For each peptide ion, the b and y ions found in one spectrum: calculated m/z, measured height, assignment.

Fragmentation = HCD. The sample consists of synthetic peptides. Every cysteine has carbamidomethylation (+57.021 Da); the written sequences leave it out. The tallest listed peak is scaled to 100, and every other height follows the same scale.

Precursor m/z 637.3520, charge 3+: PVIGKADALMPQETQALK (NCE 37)
147.11 33 y1
197.13 63 b2
260.20 14 y2
310.21 10 b3
331.23 10 y3
367.23 4 b4
376.72 6 b8^2+
433.26 6 b9^2+
457.75 50 y8^2+
459.29 9 y4
495.33 10 b5
560.34 19 y5
566.37 11 b6
681.39 11 b7
689.38 33 y6
752.43 22 b8
817.44 23 y7
865.51 33 b9
914.49 100 y8
996.55 7 b10
1045.53 4 y9

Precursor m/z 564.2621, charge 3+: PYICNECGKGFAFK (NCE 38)
147.11 65 y1
183.11 2 y3^2+
261.12 100 b2
294.18 52 y2
349.21 1 y6^2+
365.22 22 y3
374.21 17 b3
377.72 2 y7^2+
457.73 5 y8^2+
512.29 10 y4
522.25 6 y9^2+
534.24 12 b4
569.31 48 y5
579.27 6 y10^2+
590.25 2 b10^2+
648.28 5 b5
659.29 23 y11^2+
697.40 9 y6
715.83 6 y12^2+
754.42 24 y7
777.32 6 b6
797.36 1 y13^2+
914.46 20 y8
937.35 2 b7
1043.50 12 y9
1157.54 15 y10
1317.57 11 y11

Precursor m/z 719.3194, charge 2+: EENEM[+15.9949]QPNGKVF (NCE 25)
166.09 18 y1
259.09 13 b2
265.15 38 y2
373.14 6 b3
393.25 8 y3
450.27 15 y4
502.18 9 b4
533.26 2 y9^2+
564.31 5 y5
587.25 13 b10^2+
590.28 9 y10^2+
636.78 39 b11^2+
649.21 15 b5
654.80 1 y11^2+
661.37 100 y6
777.27 36 b6
789.43 10 y7
936.46 20 y8
988.37 10 b8
1045.39 7 b9
1065.50 10 y9
1173.48 13 b10
1179.55 15 y10
1272.55 3 b11

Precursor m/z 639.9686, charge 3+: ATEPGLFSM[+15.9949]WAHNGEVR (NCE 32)
173.09 10 b2
175.12 12 y1
274.19 38 y2
460.25 10 y4
558.26 6 y9^2+
574.29 23 y5
601.77 41 y10^2+
675.31 53 y11^2+
711.35 53 y6
731.85 28 y12^2+
760.36 57 y13^2+
782.39 39 y7
808.89 100 y14^2+
968.47 29 y8
1202.54 24 y10

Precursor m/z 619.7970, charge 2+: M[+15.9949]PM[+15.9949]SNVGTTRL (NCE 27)
245.10 26 b2
288.20 11 y2
389.25 11 y3
392.13 15 b3
479.16 6 b4
490.30 11 y4
497.75 35 y9^2+
546.28 64 y10^2+
547.32 100 y5
554.25 22 b10^2+
593.21 5 b5
646.39 46 y6
692.27 14 b6
760.43 34 y7
847.46 74 y8
994.50 42 y9
1091.55 18 y10